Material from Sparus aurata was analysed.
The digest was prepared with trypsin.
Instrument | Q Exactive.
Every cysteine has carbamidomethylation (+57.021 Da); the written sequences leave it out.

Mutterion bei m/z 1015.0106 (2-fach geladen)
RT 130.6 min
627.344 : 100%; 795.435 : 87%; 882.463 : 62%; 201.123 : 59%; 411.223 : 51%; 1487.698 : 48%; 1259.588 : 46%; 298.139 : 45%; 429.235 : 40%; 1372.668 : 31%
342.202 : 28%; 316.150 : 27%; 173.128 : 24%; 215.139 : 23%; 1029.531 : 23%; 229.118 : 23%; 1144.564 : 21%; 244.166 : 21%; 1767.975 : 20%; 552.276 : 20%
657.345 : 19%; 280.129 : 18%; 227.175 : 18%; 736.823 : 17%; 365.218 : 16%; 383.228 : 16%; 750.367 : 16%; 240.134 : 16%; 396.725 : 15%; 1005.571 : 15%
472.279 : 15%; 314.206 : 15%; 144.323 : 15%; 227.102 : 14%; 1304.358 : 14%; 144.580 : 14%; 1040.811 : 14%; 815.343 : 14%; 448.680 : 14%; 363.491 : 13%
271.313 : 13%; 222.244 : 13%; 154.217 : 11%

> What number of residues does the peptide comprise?
19 amino acid residues.

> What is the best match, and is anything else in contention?
EVSLLDLDDFSPAPTNAPK
Probability correct: 99%

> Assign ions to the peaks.
ion	m/z
a2	201.123
internal LL	227.175
b2	229.118
y2	244.166
b3-H2O	298.139
internal SLL	314.206
b3	316.150
internal LLD	342.202
b4-H2O	411.223
b4	429.235
internal PAPTNA	552.276
y6	627.344
b6	657.345
y8	795.435
y9	882.463
y10	1029.531
y11	1144.564
y12	1259.588
y13	1372.668
y14	1487.698

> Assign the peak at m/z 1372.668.
Ion y13 is the peak at m/z 1372.668: the last 13 residues (LDDFSPAPTNAPK), charge 1+.